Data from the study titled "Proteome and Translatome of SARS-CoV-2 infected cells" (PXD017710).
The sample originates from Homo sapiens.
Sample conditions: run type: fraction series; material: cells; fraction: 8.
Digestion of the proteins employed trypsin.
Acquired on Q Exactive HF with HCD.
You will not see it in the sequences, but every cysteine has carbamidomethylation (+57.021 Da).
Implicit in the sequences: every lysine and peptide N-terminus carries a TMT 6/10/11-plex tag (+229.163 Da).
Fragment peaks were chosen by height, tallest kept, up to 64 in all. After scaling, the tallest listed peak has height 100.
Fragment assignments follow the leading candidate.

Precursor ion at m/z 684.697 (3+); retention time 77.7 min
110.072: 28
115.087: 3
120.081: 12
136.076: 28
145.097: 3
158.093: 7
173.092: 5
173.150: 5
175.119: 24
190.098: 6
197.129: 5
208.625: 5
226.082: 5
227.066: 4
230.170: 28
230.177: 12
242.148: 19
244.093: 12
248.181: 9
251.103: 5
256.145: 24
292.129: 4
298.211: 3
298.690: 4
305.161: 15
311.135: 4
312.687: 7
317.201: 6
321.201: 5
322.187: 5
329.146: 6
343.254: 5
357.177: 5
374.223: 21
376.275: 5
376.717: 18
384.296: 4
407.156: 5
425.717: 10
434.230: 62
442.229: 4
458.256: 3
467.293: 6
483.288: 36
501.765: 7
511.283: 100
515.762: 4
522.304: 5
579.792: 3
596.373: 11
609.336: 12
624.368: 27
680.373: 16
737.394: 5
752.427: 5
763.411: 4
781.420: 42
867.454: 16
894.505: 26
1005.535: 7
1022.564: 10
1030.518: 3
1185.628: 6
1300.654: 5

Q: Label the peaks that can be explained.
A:
* 175.119 = y1 +R
* 322.187 = y2 +F
* 522.304 = y4 +SI
* 609.336 = y5 +S
* 680.373 = y6 +A
* 781.420 = y7 +T
* 894.505 = y8 +I
* 1022.564 = y9 +Q
* 1185.628 = y10 +Y
* 1300.654 = y11 +D
* 317.201 = b1 +S
* 374.223 = b2 +G
* 511.283 = b3 +H
* 256.145 = b3^2
* 624.368 = b4 +I
* 312.687 = b4^2
* 752.427 = b5 +Q
* 376.717 = b5^2
* 867.454 = b6 +D
* 434.230 = b6^2
* 1030.518 = b7 +Y
* 515.762 = b7^2
* 579.792 = b8^2 +Q
* 158.093 = y1-NH3
* 305.161 = y2-NH3
* 763.411 = y7-H2O
* 1005.535 = y9-NH3
* 425.717 = b6-NH3^2
* 483.288 = a3
* 596.373 = a4
* 145.097 = internal TA-CO
* 173.092 = internal TA
* 242.148 = internal IQ
* 244.093 = internal QD
* 292.129 = internal YQ
* 357.177 = internal IQD
* 407.156 = internal QDY
* 110.072 = H immonium
* 120.081 = F immonium
* 136.076 = Y immonium
* 230.170 = whole tag

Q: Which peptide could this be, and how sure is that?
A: SGHIQDYQITASSIFR
Match probability: 99%
Other candidates: none in contention

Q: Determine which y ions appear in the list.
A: y1, y2, y4, y5, y6, y7, y8, y9, y10 and y11.

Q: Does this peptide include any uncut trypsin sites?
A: Missed sites: 0.

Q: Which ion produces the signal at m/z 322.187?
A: The ion at m/z 322.187 is y2, corresponding to the last 2 residues (FR), charge 1+.

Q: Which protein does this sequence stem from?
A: EGF-like repeat and discoidin I-like domain-containing protein 3 (EDIL3, O43854), residues 327 to 342.